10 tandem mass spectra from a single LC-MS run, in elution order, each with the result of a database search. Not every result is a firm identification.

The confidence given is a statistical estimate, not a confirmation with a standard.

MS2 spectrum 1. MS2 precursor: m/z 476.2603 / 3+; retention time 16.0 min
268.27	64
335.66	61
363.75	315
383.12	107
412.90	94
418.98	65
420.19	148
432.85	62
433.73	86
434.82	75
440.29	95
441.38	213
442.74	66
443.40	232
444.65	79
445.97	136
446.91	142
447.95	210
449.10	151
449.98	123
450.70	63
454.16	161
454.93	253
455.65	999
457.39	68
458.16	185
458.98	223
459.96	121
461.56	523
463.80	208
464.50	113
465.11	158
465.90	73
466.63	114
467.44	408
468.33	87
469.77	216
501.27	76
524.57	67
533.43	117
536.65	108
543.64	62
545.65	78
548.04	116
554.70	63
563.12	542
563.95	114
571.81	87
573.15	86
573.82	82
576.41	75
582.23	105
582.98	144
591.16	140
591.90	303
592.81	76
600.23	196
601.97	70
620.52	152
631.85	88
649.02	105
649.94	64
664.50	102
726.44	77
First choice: VK[Carbamidomethyl]QTQDHISSVK - 35% / VKQTQDH[Carbamidomethyl]ISSVK - 15% / VKQTQD[Carbamidomethyl]HISSVK - 15% / [Carbamidomethyl]-VKQTQDHISSVK - 10%
The peaks do not settle the modification site.
Annotated peaks (top candidate): 335.66: y6^2+; 420.19: y4; 447.95: b7^2+; 457.39: y8^2+; 533.43: y5; 548.04: b9^2+; 571.81: y10^2+; 664.50: y11^2+

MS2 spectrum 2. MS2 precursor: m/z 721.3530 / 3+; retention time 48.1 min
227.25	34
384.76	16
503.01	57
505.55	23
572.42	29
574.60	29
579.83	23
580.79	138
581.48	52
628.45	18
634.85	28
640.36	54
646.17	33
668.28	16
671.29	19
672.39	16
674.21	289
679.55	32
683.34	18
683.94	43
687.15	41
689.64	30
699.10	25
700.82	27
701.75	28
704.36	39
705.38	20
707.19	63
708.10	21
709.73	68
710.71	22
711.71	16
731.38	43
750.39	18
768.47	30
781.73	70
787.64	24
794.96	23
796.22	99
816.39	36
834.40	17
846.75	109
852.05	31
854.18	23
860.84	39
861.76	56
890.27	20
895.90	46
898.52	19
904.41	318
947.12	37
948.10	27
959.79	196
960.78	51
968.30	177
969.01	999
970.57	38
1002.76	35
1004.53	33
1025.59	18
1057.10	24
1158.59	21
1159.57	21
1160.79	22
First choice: LIEDTEDWRPR[Deamidated]TGTTQSR - 80% / LIEDTEDWRPRTGTTQ[Deamidated]SR - 10%
The peaks do not settle the modification site.
Organism: Mus musculus
Annotated peaks (top candidate): 227.25: b2; 503.01: y9^2+; 579.83: b9^2+; 580.79: y10^2+; 674.21: y11^2+; 731.38: y12^2+; 796.22: y13^2+; 816.39: b7; 846.75: y14^2+; 904.41: y15^2+; 959.79: y16-H2O^2+ or y16-NH3^2+; 968.30: y16^2+; 1004.53: y9; 1158.59: b9; 1160.79: y10

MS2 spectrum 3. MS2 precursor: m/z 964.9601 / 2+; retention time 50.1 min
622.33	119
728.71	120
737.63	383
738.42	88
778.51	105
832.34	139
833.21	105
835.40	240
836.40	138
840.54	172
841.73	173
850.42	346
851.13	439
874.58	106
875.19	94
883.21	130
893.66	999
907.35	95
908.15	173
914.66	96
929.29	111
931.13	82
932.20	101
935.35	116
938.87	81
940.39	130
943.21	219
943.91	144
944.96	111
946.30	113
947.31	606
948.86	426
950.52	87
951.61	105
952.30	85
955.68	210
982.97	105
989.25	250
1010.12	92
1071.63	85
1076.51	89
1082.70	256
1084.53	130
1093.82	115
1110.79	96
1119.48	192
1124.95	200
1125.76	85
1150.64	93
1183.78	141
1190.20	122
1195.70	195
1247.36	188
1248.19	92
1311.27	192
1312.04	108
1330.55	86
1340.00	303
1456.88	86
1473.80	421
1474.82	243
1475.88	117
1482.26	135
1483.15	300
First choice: N[Deamidated]NPEPWNKLGPNEQYK - 40% / NNPEPWNKLGPNEQYK selected as M+1 - 20% / NN[Deamidated]PEPWNKLGPNEQYK - 20% / NNPEPWNKLGPN[Deamidated]EQYK - 5%
Organism: Mus musculus
Annotated peaks (top candidate): 737.63: y12^2+; 778.51: y6; 835.40: y7 or b7-H2O; 850.42: y14^2+; 948.86: y8; 1076.51: y9 or b9-H2O; 1473.80: y12; 1474.82: y12 M+1

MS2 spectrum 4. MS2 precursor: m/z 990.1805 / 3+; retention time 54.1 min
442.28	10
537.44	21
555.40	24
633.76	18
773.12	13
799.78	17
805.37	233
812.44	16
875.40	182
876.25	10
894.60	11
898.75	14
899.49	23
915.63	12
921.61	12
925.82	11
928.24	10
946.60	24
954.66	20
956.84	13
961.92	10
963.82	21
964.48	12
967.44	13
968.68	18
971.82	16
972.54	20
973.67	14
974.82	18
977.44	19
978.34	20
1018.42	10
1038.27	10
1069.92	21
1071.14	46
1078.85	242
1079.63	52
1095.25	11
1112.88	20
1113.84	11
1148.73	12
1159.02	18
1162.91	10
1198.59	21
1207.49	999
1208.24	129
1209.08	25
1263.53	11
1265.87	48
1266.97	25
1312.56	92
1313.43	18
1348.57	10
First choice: VSSAPIPC[Carbamidomethyl]PSPSPAPSAVPSPPKNVAAEQK selected as M+1 - 80% / VSSAPIPC[Carbamidomethyl]PSPSPAPSAVPSPPKN[Deamidated]VAAEQK - 5%
The extra dalton could be deamidation or an isotope peak.
Organism: Mus musculus
Annotated peaks (top candidate): 537.44: b6-H2O; 555.40: b6; 805.37: y24^3+; 875.40: y26^3+; 1078.85: y22^2+; 1207.49: y24^2+; 1265.87: y12; 1266.97: y12 M+1; 1312.56: y26^2+

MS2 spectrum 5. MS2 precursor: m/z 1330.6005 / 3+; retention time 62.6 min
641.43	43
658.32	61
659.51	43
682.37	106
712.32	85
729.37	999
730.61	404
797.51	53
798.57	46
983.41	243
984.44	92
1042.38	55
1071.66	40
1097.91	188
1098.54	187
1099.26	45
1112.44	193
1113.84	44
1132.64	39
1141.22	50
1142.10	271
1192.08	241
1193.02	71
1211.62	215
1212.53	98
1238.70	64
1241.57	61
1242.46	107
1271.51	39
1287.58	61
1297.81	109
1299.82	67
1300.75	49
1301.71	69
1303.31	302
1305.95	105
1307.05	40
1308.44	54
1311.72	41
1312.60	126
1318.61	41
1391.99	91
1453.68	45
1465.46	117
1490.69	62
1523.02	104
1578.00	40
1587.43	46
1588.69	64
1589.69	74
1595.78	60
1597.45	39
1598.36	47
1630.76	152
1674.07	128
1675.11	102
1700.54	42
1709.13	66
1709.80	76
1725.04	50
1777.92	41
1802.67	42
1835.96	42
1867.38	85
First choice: QQEGEASSQDM[Oxidation]TAQ[Deamidated]VTSPSGKTEAAEIVEGEDSAYSVR - 45% / QQEGEASSQDM[Oxidation]TAQVTSPSGKTEAAEIVEGEDSAYSVR selected as M+1 - 35% / QQEGEASSQ[Deamidated]DM[Oxidation]TAQVTSPSGKTEAAEIVEGEDSAYSVR - 5%
Organism: Mus musculus
Annotated peaks (top candidate): 682.37: y6; 712.32: b7-H2O; 797.51: y7; 983.41: y9; 984.44: y9 M+1; 1042.38: b10-H2O; 1097.91: y21^2+; 1112.44: y10; 1192.08: y23^2+; 1211.62: y11; 1212.53: y11 M+1; 1241.57: y24^2+; 1305.95: y25^2+; 1308.44: b12; 1391.99: y27^2+; 1453.68: y13; 1465.46: y28^2+; 1490.69: b14-H2O; 1523.02: y29^2+; 1587.43: y30^2+; 1589.69: b15-H2O; 1595.78: y15; 1597.45: b31^2+; 1630.76: y31^2+; 1674.07: y32^2+; 1709.80: y33^2+; 1867.38: y36^2+

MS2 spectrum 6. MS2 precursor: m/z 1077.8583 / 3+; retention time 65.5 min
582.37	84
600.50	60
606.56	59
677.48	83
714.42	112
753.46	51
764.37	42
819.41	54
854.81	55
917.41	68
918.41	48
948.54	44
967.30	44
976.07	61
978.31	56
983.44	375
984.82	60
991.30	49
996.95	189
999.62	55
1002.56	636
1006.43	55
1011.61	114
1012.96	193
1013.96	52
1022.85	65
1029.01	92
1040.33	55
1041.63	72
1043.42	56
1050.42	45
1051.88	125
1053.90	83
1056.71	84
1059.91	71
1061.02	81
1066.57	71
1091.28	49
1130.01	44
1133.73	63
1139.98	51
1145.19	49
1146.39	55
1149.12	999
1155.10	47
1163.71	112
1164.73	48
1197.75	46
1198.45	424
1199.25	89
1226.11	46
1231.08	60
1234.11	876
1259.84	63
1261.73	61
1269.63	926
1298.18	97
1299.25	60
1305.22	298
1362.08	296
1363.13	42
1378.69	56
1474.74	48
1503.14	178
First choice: LLGPQNAAAVFQAQN[Deamidated]SDVQDSPQHNPEQAR - 35% / LLGPQNAAAVFQAQNSDVQ[Deamidated]DSPQHNPEQAR - 20% / LLGPQNAAAVFQAQ[Deamidated]NSDVQDSPQHNPEQAR - 15% / LLGPQNAAAVFQAQNSDVQDSPQ[Deamidated]HNPEQAR - 5%
The peaks do not settle the modification site.
Annotated peaks (top candidate): 582.37: y10^2+ or y5-H2O; 600.50: y5; 677.48: b7-NH3; 714.42: y6; 819.41: b9-NH3; 976.07: y17^2+; 983.44: y27^3+; 1002.56: y28^3+ or y18-H2O^2+; 1011.61: y18^2+; 1149.12: y20^2+; 1163.71: y10; 1164.73: y10 M+1; 1198.45: y21^2+; 1234.11: y22^2+; 1259.84: b24^2+; 1269.63: y23^2+; 1305.22: y24^2+; 1362.08: y25^2+; 1474.74: y27^2+; 1503.14: y28^2+

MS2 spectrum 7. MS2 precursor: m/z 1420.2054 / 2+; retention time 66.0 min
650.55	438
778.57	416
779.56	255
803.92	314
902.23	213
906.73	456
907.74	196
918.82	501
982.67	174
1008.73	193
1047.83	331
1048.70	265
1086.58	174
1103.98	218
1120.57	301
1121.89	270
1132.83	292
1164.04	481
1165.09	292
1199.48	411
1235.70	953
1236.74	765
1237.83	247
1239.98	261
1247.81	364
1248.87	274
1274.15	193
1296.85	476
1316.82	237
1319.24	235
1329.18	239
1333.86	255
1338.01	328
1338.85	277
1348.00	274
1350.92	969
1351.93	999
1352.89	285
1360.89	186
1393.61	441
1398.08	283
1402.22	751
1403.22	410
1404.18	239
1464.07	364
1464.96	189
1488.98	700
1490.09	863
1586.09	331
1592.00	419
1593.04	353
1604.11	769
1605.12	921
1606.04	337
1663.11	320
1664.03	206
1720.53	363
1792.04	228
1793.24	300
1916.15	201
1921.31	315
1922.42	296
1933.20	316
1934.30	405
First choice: ALQEAHQQ[Deamidated]TLDDLQAEEDKVNTLTK - 40% / ALQEAHQ[Deamidated]QTLDDLQAEEDKVNTLTK - 25% / ALQEAHQQTLDDLQ[Deamidated]AEEDKVNTLTK - 15% / ALQEAHQQTLDDLQAEEDKVN[Deamidated]TLTK - 10%
The peaks do not settle the modification site.
Annotated peaks (top candidate): 650.55: b6; 778.57: b7; 779.56: b7 M+1; 803.92: y7; 918.82: y8; 1008.73: b9; 1047.83: y9; 1048.70: y9 M+1; 1121.89: b10; 1132.83: b20^2+; 1247.81: y11; 1248.87: y11 M+1; 1296.85: b23^2+; 1333.86: b12-H2O; 1351.93: b12; 1352.89: b12 M+1; 1488.98: y13; 1604.11: y14; 1605.12: y14 M+1; 1916.15: y17-NH3; 1933.20: y17; 1934.30: y17 M+1

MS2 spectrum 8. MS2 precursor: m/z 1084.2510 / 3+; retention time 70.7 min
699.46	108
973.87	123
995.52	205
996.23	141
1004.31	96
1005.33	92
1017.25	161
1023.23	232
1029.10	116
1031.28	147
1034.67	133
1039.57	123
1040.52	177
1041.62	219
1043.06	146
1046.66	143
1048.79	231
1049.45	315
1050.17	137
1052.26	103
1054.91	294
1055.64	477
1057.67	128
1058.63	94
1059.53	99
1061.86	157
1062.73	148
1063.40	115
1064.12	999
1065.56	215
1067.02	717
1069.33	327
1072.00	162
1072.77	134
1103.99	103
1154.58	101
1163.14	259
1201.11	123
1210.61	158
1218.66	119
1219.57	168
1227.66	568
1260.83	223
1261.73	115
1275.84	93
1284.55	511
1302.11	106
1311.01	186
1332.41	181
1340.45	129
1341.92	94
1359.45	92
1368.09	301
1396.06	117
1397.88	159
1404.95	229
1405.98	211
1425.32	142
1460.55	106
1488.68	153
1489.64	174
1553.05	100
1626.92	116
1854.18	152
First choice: LAEQELIETSERVQ[Deamidated]LLHSQNTSLINQKK - 30% / LAEQELIETSERVQLLHSQNTSLIN[Deamidated]QKK - 25% / LAEQELIETSERVQLLHSQNTSLINQ[Deamidated]KK - 15% / LAEQELIETSERVQLLHSQN[Deamidated]TSLINQKK - 10%
The peaks do not settle the modification site.
Annotated peaks (top candidate): 699.46: y12^2+; 1039.57: b18^2+; 1046.66: y27^3+; 1069.33: y18^2+; 1163.14: y20^2+; 1227.66: y21^2+; 1260.83: y11; 1261.73: y11 M+1; 1284.55: y22^2+; 1368.09: b24^2+; 1397.88: y12; 1488.68: b26^2+; 1553.05: b27^2+; 1854.18: b16

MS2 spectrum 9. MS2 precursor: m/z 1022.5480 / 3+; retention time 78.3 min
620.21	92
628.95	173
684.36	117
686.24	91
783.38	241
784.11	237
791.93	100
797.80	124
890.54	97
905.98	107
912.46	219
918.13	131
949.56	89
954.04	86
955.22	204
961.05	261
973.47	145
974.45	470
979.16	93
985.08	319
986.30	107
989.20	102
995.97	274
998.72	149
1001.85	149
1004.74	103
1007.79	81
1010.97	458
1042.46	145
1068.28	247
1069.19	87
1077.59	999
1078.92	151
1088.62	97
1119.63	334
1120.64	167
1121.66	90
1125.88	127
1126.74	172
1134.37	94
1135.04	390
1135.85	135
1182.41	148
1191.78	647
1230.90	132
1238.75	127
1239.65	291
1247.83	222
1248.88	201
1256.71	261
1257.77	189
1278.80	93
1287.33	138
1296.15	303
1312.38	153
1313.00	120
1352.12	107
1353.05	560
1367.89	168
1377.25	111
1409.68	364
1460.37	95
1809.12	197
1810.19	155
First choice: IAEQELLDASERVQLLHTQ[Deamidated]NTSLINTK - 55% / IAEQELLDASERVQ[Deamidated]LLHTQNTSLINTK - 20%
The peaks do not settle the modification site.
Annotated peaks (top candidate): 684.36: b6; 686.24: y12^2+; 791.93: b14^2+; 890.54: y8; 912.46: b8; 973.47: b17^2+; 985.08: y26^3+; 998.72: y17^2+; 1042.46: y18^2+; 1077.59: y19^2+; 1088.62: b19^2+; 1135.04: y20^2+; 1191.78: y21^2+; 1230.90: b22-H2O^2+; 1287.33: b23-H2O^2+; 1296.15: b23^2+; 1313.00: y23^2+; 1353.05: b24^2+; 1409.68: b25^2+; 1460.37: b26^2+; 1809.12: b16; 1810.19: b16 M+1

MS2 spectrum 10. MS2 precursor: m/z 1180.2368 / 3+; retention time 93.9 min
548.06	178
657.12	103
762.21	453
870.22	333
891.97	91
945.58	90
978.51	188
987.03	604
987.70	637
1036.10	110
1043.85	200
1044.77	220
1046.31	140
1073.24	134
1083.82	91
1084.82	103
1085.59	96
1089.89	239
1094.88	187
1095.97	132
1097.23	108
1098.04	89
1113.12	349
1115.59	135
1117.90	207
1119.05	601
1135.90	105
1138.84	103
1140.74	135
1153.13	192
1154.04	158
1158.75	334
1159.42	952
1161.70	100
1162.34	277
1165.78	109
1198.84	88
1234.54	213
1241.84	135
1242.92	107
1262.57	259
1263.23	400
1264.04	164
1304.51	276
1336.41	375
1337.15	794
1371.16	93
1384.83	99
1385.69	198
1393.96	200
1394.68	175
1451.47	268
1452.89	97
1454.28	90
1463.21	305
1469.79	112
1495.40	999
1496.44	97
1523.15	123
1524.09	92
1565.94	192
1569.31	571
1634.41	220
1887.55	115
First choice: ALSMFSDDFGSFM[Oxidation]LPHSEPLAFPARPGGQGN[Deamidated]IK - 45% / ALSMFSDDFGSFM[Oxidation]LPHSEPLAFPARPGGQ[Deamidated]GNIK - 20% / ALSMFSDDFGSFM[Oxidation]LPHSEPLAFPARPGGQGNIK selected as M+1 - 10%
Annotated peaks (top candidate): 870.22: y17^2+; 987.70: y19^2+; 1046.31: y29^3+; 1117.90: y21^2+; 1119.05: y31^3+; 1234.54: y23^2+; 1263.23: y24^2+; 1337.15: y25^2+; 1384.83: b25^2+; 1495.40: y28^2+; 1634.41: y30^2+

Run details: This sample is of Mus musculus origin. Enzyme used for proteolysis: trypsin. MS2 spectra: CID, acquired on LTQ Orbitrap Elite. Fragment tolerance: 0.5 m/z.